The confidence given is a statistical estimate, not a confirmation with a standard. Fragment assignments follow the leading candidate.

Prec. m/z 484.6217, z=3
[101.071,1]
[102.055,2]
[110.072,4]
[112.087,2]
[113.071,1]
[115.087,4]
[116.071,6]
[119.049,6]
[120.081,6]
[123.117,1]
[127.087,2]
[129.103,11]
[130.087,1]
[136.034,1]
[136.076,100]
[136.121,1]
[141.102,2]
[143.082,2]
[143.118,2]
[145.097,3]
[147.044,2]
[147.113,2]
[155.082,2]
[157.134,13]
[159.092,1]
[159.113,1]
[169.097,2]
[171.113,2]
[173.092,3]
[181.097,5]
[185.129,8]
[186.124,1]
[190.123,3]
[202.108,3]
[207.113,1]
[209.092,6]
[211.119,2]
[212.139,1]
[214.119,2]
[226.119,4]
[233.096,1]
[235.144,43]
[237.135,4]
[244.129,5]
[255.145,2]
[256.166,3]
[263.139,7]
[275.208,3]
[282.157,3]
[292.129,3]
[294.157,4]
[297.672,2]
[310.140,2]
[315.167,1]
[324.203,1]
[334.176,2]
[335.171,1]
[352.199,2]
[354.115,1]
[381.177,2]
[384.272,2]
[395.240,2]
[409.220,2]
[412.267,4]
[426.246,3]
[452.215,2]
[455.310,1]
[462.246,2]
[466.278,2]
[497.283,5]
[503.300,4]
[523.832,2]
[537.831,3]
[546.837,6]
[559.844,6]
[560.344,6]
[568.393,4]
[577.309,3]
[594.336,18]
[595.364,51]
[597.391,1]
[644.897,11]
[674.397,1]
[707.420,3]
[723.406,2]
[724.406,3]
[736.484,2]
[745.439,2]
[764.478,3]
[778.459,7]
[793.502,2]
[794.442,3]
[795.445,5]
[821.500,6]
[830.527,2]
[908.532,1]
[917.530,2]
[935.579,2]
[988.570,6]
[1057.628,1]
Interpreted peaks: 112.087: R-NH3 immonium | 116.071: y1 | 127.087: internal GP-CO | 136.076: Y immonium | 141.102: internal PA-CO | 143.118: internal VA-CO | 155.082: internal GP | 157.134: internal AI-CO | 169.097: internal PA | 171.113: internal VA | 185.129: internal AI | 226.119: internal PAG | 235.144: a2 | 255.145: y2-NH3 | 256.166: internal AIA | 263.139: b2 | 297.672: y6^2+ | 334.176: b3 | 352.199: y3-NH3 | 409.220: y4-NH3 | 412.267: internal AIAR | 426.246: y4 | 497.283: y5 | 503.300: y10^2+ | 559.844: y11^2+ | 560.344: y11^2+ isotope | 577.309: y6-NH3 | 594.336: y6 | 595.364: y12^2+ | 644.897: y13^2+ | 674.397: b6 | 707.420: y7 | 745.439: b7 | 778.459: y8 | 917.530: y9-NH3 | 988.570: y10-NH3
Candidate peptides:
1) YVAIARALPAGPRP - 99%
PTMs: none
Formula: C67H110N20O16
Share of listed intensity explained: 66%
Bonds covered: 10 of 13
Organism: Homo sapiens
Measured neutral mass: 1450.843 Da
Residues whose order the peaks leave open: A5-R6, G11-R13

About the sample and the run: The sample material stems from Homo sapiens. Recorded for this sample: strain: EBV-transformed B-lymphoblastoid cell line; material: cells; medium: RPMI with 10% fetal calf serum; extract: HLA-DQ bound peptides, anti-DQ affinity purification and acid elution; method: nano-LC C18, Q Exactive data-dependent acquisition, positive mode. The data were collected using HCD fragmentation.